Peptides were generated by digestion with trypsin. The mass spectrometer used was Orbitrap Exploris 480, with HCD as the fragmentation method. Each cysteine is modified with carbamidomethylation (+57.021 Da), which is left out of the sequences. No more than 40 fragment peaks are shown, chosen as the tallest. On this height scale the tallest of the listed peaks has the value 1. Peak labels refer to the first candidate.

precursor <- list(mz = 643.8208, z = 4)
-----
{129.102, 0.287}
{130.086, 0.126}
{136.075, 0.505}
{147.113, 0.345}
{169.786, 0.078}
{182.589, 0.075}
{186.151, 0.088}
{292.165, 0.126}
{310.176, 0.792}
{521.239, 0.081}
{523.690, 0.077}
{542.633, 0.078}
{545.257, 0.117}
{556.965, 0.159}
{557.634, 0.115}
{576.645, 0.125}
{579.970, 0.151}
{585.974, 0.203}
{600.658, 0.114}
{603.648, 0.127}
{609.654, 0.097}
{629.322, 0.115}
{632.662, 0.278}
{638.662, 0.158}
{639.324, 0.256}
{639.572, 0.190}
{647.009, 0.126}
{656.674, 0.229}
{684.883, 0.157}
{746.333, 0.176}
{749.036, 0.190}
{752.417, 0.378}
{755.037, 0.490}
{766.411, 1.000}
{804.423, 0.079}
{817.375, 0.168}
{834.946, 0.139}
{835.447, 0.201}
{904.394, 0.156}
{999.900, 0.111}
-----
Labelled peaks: none made
Ranking: not identified
Neutral mass: 2571.254 Da